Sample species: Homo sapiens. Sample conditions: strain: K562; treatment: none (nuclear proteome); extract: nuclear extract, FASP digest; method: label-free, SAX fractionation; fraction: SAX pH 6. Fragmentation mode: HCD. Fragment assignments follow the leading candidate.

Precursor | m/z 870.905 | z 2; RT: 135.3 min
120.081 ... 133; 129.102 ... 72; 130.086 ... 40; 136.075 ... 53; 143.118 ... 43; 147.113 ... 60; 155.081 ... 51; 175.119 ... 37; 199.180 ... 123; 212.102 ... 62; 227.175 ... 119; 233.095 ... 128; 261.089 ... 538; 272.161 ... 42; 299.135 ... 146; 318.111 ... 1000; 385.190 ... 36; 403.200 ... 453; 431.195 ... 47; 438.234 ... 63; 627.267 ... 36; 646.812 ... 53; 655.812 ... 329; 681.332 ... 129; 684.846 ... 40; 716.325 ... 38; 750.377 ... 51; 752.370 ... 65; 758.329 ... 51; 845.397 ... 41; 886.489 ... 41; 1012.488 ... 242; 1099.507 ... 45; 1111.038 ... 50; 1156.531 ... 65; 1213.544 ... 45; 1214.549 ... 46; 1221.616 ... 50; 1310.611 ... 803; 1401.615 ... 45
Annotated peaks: 147.113 y1+ +K; 438.234 y4+ +AYG; 681.332 y6+ +GW; 752.370 y7+ +A; 1012.488 y9+ +PY; 1099.507 y10+ +S; 1156.531 y11+ +G; 1310.611 y13+ +PG; 655.812 y13++; 261.089 b2+ +ME; 318.111 b3+ +G; 431.195 b4+ +I; 129.102 y1-H2O+; 130.086 y1-NH3+; 233.095 a2+; 403.200 a4+; 155.081 internal PG; 212.102 internal PGG; 299.135 internal PGGS; 136.075 imm Y
Leading candidate: MEGIPGGSPYAGWAYGK, 99%
Formula: C80H113N19O23S | Share of listed intensity explained: 80% | From protein: Erythroid transcription factor (GATA1, P15976) | Protein's organism: Homo sapiens | Residues the ladder does not order: M1-E2, P5-G6, P9-Y10, G12-W13, A14-G16